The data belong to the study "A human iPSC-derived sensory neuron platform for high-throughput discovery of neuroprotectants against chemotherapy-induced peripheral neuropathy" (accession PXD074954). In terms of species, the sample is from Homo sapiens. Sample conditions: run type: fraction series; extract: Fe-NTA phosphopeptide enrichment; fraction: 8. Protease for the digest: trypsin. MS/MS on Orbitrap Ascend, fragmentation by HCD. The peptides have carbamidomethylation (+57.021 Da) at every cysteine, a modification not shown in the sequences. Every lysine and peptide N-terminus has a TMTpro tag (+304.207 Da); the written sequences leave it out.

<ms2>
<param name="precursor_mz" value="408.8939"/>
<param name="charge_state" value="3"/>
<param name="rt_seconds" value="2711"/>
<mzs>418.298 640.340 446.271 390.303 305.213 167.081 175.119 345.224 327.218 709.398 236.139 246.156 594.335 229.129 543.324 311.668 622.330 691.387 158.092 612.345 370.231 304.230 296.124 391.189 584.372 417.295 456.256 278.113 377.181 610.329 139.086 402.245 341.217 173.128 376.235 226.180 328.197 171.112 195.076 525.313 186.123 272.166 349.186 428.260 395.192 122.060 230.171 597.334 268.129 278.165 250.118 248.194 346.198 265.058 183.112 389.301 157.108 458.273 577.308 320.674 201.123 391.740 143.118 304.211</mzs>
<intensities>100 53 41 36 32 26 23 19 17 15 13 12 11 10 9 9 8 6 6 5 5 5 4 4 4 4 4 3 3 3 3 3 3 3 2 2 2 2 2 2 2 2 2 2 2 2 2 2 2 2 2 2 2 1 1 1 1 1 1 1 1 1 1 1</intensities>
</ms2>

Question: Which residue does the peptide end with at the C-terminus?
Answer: Residue: arginine (R).

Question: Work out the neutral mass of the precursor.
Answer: It is 1223.660 Da, since (m/z − 1.00728) × 3 gives that value.

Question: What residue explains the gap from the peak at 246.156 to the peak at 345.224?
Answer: The gap comes to 99.068. The residue that fits is valine (V), residue mass 99.068.

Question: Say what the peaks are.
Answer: int. VA-28 143.118, y1-18 157.108, y1-17 158.092, int. VA 171.112, int. TV-28 173.128, y1 175.119, int. TV-18 183.112, int. TV 201.123, y2-17 229.129, y2 246.156, int. PS(ph) 265.058, y5^2 272.166, cleaved tag 305.213, y3-17 328.197, y3 345.224, precursor-98^3 376.235, a1 390.303, b1 418.298, y4-18 428.260, y4 446.271, y5-18 525.313, y5 543.324, b3-98 584.372, y6-98 612.345, y7-98 709.398

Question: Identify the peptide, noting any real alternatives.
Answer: {"LPS(ph)PTVAR": 0.99}

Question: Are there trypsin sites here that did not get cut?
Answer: None were missed.

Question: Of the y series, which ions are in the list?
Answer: y1, y2, y3, y4 and y5.